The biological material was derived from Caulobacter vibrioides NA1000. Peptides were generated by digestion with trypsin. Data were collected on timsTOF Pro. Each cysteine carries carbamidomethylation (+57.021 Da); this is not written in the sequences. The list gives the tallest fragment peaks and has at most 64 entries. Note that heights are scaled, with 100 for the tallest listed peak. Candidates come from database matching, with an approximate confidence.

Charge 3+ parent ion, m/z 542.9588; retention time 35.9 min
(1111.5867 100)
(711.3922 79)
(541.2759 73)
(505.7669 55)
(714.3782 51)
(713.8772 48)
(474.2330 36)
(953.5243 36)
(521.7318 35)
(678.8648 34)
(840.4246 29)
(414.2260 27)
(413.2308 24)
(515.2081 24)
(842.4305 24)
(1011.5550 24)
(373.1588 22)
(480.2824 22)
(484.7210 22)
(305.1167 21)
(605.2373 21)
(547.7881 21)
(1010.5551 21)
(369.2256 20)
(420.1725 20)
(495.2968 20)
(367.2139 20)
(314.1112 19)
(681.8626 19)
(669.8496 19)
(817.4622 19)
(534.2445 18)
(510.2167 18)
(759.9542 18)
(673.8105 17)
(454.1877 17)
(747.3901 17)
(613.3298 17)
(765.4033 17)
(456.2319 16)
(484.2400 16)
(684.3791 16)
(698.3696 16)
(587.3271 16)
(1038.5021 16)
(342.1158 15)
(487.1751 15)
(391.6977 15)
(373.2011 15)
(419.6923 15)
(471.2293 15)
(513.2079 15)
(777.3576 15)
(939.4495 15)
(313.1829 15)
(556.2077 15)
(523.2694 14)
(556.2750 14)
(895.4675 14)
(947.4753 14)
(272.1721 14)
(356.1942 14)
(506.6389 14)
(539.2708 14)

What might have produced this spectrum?
VTAMLTGIEGLQTHR (high, 99%)

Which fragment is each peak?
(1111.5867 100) y10
(711.3922 79) y6
(541.2759 73) y4
(505.7669 55) y9²⁺
(714.3782 51) y13²⁺+i
(713.8772 48) y13²⁺
(474.2330 36) unknown
(953.5243 36) y8
(521.7318 35) unknown
(678.8648 34) unknown
(840.4246 29) y7
(414.2260 27) unknown
(413.2308 24) y3
(515.2081 24) unknown
(842.4305 24) unknown
(1011.5550 24) y9+i
(373.1588 22) unknown
(480.2824 22) unknown
(484.7210 22) unknown
(305.1167 21) unknown
(605.2373 21) unknown
(547.7881 21) y10-NH3²⁺
(1010.5551 21) y9
(369.2256 20) unknown
(420.1725 20) unknown
(495.2968 20) unknown
(367.2139 20) unknown
(314.1112 19) unknown
(681.8626 19) unknown
(669.8496 19) y12-NH3²⁺
(817.4622 19) unknown
(534.2445 18) unknown
(510.2167 18) unknown
(759.9542 18) unknown
(673.8105 17) unknown
(454.1877 17) unknown
(747.3901 17) unknown
(613.3298 17) unknown
(765.4033 17) unknown
(456.2319 16) unknown
(484.2400 16) unknown
(684.3791 16) unknown
(698.3696 16) unknown
(587.3271 16) unknown
(1038.5021 16) unknown
(342.1158 15) unknown
(487.1751 15) unknown
(391.6977 15) unknown
(373.2011 15) unknown
(419.6923 15) unknown
(471.2293 15) unknown
(513.2079 15) unknown
(777.3576 15) unknown
(939.4495 15) unknown
(313.1829 15) unknown
(556.2077 15) unknown
(523.2694 14) y4-H2O
(556.2750 14) unknown
(895.4675 14) unknown
(947.4753 14) unknown
(272.1721 14) unknown
(356.1942 14) y6²⁺
(506.6389 14) unknown
(539.2708 14) unknown

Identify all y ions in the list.
y3, y4, y6, y7, y8, y9, y10 and y13.

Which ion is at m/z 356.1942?
The ion at m/z 356.1942 is y6²⁺, corresponding to the last 6 residues (GLQTHR), charge 2+.